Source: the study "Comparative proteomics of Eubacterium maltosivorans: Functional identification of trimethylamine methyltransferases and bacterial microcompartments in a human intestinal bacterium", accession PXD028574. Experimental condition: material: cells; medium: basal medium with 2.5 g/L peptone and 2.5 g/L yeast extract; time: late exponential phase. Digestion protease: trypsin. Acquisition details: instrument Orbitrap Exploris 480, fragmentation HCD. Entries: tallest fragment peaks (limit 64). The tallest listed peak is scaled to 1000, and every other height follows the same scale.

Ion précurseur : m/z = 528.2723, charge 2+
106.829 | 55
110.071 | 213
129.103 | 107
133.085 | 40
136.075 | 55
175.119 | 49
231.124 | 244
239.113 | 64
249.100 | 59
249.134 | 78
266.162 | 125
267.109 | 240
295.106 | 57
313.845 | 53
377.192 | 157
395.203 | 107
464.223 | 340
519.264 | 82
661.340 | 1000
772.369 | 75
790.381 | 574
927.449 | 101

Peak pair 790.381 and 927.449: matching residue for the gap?
The observed gap, 137.068, agrees with the residue mass of histidine (H), 137.059.

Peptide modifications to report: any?
No, there is none to report.

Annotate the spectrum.
| m/z | ion |
|---|---|
| 175.119 | y1 +R |
| 661.340 | y5 |
| 790.381 | y6 +E |
| 927.449 | y7 +H |
| 464.223 | y7^2+ |
| 266.162 | b2 +KH |
| 395.203 | b3 +E |
| 772.369 | y6-H2O |
| 249.134 | b2-NH3 |
| 377.192 | b3-H2O |
| 519.264 | prec-H2O^2+ |
| 239.113 | internal HE-CO |
| 249.100 | internal HE-H2O |
| 267.109 | internal HE |
| 110.071 | imm(H) |

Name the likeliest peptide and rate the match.
KHEPFQNR [0.99]